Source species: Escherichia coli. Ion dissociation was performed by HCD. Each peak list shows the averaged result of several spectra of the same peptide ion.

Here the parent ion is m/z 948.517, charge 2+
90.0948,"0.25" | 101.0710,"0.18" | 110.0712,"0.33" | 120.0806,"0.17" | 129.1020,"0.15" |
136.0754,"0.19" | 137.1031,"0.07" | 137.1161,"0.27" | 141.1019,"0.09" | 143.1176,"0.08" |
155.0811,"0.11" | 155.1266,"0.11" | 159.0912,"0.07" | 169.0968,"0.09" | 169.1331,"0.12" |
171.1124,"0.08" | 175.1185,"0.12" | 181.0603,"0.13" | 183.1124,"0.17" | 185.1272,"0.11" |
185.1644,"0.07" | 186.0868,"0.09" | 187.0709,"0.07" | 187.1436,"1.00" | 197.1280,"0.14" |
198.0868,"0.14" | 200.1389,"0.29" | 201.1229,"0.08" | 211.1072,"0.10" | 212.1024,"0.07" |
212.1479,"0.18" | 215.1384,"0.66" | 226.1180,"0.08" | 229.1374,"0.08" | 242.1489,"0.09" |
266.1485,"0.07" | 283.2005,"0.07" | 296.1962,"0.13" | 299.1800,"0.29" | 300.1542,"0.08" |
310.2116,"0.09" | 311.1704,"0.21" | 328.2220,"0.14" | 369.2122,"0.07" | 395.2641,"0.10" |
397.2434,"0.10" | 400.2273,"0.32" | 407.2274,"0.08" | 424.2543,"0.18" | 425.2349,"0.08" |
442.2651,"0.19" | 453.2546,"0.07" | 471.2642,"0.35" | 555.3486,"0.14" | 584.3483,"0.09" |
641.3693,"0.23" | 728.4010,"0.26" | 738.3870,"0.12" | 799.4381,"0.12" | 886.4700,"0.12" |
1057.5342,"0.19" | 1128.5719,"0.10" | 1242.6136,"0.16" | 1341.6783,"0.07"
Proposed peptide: TILNLVNAGNSASGLATSGK[Label:13C(6)15N(2)]
Conf.: high
Modified residues: a heavy SILAC label on K20; Formula: C73[13C]6H138N22[15N]2O29; Intensity explained: 58%; Backbone bonds with an ion: 17 of 19; Order not shown by the fragments: T1-I2, G9-N10
Interpreted peaks: 137.12 (y(1)-18), 143.12 (int. GL-28), 155.13 (y(1)), 171.11 (int. GL), 185.13 (int. LA), 186.09 (int. NA), 187.14 (a(2)), 197.13 (b(2)-18), 212.15 (y(2)), 215.14 (b(2)), 242.15 (int. GLA), 299.18 (y(3)), 310.21 (b(3)-18), 328.22 (b(3)), 400.23 (y(4)), 424.25 (b(4)-18), 425.23 (b(4)-17), 442.27 (b(4)), 453.25 (y(5)-18), 471.26 (y(5)), 555.35 (b(5)), 584.35 (y(6)), 641.37 (y(7)), 728.40 (y(8)), 799.44 (y(9)), 886.47 (y(10)), 1057.53 (y(12)), 1128.57 (y(13)), 1242.61 (y(14)), 1341.68 (y(15))